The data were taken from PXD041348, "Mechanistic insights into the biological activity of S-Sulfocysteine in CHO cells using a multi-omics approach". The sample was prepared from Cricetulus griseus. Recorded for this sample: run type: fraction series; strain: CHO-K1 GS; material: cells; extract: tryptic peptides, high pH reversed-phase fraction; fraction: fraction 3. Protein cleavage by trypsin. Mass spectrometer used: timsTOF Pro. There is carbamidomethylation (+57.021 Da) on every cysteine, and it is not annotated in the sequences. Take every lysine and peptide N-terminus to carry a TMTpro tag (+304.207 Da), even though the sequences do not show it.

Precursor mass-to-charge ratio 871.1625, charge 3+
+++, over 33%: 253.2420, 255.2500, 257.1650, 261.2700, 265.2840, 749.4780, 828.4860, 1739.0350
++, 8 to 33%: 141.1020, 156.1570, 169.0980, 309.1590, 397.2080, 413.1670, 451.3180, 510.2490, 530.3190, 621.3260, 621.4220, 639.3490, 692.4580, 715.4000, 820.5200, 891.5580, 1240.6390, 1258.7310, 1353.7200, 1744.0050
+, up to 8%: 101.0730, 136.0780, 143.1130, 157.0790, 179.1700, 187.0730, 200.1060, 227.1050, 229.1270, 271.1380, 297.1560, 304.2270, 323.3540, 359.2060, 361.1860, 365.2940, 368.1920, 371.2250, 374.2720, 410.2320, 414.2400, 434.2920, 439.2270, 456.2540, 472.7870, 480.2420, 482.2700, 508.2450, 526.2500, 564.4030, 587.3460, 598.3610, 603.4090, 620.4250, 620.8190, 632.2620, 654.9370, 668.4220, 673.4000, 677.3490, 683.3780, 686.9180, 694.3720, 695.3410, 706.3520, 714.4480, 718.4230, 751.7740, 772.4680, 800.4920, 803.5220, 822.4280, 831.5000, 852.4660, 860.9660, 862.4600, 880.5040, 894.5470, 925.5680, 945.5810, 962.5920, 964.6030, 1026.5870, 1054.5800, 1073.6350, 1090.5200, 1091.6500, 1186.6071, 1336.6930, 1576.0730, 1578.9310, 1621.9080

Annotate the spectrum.
271.1380: internal-AQA; 297.1560: internal-PAQ; 368.1920: internal-PAQA; 374.2720: a1; 397.2080: internal-LPEG; 413.1670: internal-PEGE; 434.2920: y1-17; 439.2270: internal-PAQAA; 451.3180: y1; 526.2500: internal-PEGEL; 530.3190: b2; 564.4030: y2; 587.3460: b3; 603.4090: y3-18; 621.4220: y3; 692.4580: y4; 715.4000: b4; 749.4780: y5; 800.4920: a5; 820.5200: y6; 828.4860: b5; 891.5580: y7; 945.5810: y8-17; 962.5920: y8; 1026.5870: a7; 1054.5800: b7; 1073.6350: y9-17; 1240.6390: b9; 1258.7310: y11; 1336.6930: b10-17; 1353.7200: b10

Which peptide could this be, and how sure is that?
{"PQGQLPEGELPAQAAAGAGIK": "near certain"}

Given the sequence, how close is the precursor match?
Calculated m/z: 871.1615; error: +1.2 ppm.